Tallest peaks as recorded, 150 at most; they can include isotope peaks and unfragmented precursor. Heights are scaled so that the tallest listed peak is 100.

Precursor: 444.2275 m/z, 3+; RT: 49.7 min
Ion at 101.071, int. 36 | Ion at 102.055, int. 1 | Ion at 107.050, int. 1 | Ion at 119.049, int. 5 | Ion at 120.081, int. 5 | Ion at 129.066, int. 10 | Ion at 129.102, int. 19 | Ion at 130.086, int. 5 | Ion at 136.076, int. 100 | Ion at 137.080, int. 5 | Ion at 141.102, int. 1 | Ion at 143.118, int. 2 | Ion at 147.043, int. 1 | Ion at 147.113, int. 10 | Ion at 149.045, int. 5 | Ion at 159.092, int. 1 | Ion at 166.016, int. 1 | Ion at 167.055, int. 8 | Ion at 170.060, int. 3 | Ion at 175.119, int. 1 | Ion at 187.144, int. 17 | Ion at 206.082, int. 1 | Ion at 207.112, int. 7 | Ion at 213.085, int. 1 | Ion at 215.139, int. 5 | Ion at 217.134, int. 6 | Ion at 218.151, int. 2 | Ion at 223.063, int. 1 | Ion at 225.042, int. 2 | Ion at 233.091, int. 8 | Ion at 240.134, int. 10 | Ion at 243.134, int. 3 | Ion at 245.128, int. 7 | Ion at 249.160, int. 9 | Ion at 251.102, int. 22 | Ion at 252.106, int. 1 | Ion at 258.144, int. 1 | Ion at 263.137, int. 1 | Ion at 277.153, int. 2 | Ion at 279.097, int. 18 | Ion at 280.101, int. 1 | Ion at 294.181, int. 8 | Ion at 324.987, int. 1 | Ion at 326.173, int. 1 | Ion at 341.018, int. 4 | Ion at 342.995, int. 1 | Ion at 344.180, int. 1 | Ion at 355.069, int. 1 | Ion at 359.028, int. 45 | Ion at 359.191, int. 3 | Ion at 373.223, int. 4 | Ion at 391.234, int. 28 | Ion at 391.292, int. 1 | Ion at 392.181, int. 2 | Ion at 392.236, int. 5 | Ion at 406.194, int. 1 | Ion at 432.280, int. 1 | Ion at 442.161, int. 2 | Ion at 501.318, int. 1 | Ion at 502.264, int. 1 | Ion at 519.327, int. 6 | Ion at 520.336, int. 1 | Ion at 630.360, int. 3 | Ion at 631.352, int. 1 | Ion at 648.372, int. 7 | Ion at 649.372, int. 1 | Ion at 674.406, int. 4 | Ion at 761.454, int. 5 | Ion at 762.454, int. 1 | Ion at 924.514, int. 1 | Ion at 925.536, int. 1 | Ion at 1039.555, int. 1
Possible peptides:
1) GAYDYIEKPFK	very strong, 99%
Modifications: none
Elemental formula: C64H91N13O18
Mass error: +0.1 ppm
Bond coverage: 9 of 10
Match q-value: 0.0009
Fragment matches: 147.113 y1 | 294.181 y2 | 391.234 y3 | 519.327 y4 | 648.372 y5 | 761.454 y6 | 924.514 y7 | 1039.555 y8 | 129.066 b2 | 129.102 y1-18 | 130.086 y1-17 | 277.153 y2-17 | 373.223 y3-18 | 501.318 y4-18 | 630.360 y5-18 | 101.071 a2 | 215.139 internal IE-28 | 217.134 internal PF-28 | 240.134 internal EK-18 | 243.134 internal IE | 245.128 internal PF | 251.102 internal YD-28 | 258.144 internal EK | 279.097 internal YD | 392.181 internal DYI | 406.194 internal YIE | 442.161 internal YDY | 502.264 internal EKPF | 102.055 immonium E | 120.081 immonium F | 136.076 immonium Y | 137.080 immonium Y 13C | 252.106 internal YD-28 13C | 280.101 internal YD 13C | 392.236 y3 13C | 649.372 y5 13C | 762.454 y6 13C

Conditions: Sample origin: Hyphomicrobium sp. MC8b. Experimental condition: strain: MC8b; material: cells; medium: mineral minimal medium; time: exponential phase; genome: PRJEB40967. Proteins were digested with trypsin. Spectrometer: Q Exactive HF.